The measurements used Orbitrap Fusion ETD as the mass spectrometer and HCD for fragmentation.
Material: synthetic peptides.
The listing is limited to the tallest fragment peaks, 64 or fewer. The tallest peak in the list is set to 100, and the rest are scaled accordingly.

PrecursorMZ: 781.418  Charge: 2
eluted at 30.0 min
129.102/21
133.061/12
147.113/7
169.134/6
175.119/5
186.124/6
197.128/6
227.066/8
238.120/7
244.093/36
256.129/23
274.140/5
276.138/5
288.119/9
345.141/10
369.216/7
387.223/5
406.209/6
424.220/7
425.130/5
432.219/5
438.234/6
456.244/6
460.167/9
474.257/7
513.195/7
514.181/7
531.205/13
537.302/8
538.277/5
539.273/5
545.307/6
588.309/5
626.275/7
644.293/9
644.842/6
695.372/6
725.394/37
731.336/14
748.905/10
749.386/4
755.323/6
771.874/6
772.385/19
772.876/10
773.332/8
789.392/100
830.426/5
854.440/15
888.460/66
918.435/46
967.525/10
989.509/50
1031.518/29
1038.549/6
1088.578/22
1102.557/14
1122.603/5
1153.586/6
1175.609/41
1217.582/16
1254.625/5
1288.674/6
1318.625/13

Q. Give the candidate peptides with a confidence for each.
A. ATTLSVTPEMERVK
Estimated confidence: firm, 99%

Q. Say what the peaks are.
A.
129.102,y1-H2O
147.113,y1
256.129,b3-H2O
274.140,b3
369.216,b4-H2O
387.223,b4
456.244,b5-H2O
474.257,b5
588.309,y10^2
695.372,y12^2
888.460,y7
989.509,y8
1088.578,y9
1175.609,y10

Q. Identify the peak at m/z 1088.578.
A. The peak at m/z 1088.578 is assigned to y9, which represents the last 9 residues (VTPEMERVK), charge 1+.

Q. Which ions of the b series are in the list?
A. b3, b4 and b5.

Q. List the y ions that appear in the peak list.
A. y1, y7, y8, y9, y10 and y12.